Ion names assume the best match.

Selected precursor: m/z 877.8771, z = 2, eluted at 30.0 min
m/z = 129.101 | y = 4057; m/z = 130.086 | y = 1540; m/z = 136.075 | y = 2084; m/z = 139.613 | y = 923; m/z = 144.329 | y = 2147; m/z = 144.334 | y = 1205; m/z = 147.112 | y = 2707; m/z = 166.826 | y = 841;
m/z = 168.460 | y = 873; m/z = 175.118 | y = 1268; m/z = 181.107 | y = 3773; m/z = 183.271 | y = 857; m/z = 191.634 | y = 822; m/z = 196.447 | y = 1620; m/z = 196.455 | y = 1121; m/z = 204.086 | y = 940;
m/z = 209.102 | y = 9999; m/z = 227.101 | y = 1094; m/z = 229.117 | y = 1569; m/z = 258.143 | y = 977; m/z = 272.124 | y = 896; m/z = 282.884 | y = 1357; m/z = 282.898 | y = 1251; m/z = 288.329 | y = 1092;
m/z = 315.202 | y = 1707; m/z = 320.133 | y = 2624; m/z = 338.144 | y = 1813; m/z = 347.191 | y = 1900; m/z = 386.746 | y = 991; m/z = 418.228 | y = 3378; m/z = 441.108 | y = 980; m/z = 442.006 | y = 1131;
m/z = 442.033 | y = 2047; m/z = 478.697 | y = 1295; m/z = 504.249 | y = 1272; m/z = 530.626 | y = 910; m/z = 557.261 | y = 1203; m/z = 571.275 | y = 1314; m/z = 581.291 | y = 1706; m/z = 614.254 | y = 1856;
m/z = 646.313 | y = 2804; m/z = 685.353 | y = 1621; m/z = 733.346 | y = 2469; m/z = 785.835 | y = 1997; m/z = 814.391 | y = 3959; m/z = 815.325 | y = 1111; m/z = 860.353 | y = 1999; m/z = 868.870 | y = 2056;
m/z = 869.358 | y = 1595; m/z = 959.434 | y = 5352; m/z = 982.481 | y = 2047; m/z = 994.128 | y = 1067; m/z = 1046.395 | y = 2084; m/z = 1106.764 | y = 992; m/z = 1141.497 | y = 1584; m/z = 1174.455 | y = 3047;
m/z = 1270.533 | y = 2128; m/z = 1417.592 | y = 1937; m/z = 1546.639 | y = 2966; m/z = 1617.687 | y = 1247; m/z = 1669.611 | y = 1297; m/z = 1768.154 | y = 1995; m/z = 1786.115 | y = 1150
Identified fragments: 147.112 is y1; 347.191 is y3; 418.228 is y4; 581.291 is y5; 1141.497 is y10; 1270.533 is y11; 1417.592 is y12; 1546.639 is y13; 1617.687 is y14; 209.102 is b2; 338.144 is b3; 614.254 is b5; 815.325 is b7; 1046.395 is b9; 1174.455 is b10; 129.101 is y1-H2O; 130.086 is y1-NH3; 258.143 is y2-H2O; 320.133 is b3-H2O; 181.107 is a2; 868.870 is parent-H2O++; 869.358 is parent-NH3++; 272.124 is int(AAE); 136.075 is imm. Y
First choice: HAEFESNC[+57.0215]AQYAAEK
Reliability: 99%
Monoisotopic mass: 1753.7366 Da
Precursor mass error: +1.7 ppm
Backbone bonds with an ion: 11 of 14
From protein: Neurobeachin (LRBA, A0A671U652)
Residues the ladder does not order: S6-N7, C8-A9, A13-E14

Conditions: Organism(s): Sparus aurata. Digest: trypsin. Spectra from Q Exactive.